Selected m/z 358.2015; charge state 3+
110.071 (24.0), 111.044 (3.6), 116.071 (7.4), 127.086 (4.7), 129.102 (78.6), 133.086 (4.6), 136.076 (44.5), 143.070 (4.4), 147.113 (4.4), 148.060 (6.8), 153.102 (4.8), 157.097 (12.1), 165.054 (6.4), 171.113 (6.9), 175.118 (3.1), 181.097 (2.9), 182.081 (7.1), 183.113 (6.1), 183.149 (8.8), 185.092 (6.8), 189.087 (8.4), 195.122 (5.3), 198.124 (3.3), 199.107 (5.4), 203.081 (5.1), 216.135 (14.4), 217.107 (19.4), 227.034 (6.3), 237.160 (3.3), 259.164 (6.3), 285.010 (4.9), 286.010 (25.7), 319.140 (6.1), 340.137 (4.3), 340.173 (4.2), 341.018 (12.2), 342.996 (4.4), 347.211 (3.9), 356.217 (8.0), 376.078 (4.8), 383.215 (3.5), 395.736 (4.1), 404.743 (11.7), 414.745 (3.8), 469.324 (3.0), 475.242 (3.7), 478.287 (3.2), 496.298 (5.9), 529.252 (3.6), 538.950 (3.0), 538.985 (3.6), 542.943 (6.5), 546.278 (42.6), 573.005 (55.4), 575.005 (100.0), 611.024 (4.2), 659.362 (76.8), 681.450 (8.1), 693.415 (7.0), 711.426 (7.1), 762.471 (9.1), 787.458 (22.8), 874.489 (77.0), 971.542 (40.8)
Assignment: TPSKLARHY
Certainty: 99%
Elemental formula: C48H77N15O13 | Monoisotopic mass: 1071.5825 Da | Bonds covered: 8 of 8 | Organism: Homo sapiens
Assignments: 182.081 -> y1, 319.140 -> y2, 475.242 -> y3, 546.278 -> y4, 659.362 -> y5, 787.458 -> y6, 874.489 -> y7, 971.542 -> y8, 199.107 -> b2, 529.252 -> y4-NH3, 181.097 -> b2-H2O, 171.113 -> a2, 157.097 -> internal-PS-CO, 185.092 -> internal-PS, 198.124 -> internal-SK-H2O, 216.135 -> internal-SK, 469.324 -> internal-KLAR, 478.287 -> internal-LARH, 110.071 -> immonium H, 136.076 -> immonium Y

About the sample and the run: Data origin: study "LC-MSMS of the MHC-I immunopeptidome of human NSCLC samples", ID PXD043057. Sample from Homo sapiens. Conditions of this sample: material: lung tumor tissue; clinical group: non-small cell lung carcinoma; extract: MHC class I immunoprecipitation (W6/32), eluted peptides. Note that the peptides were measured with no protease digestion. Instrument: orbitrap.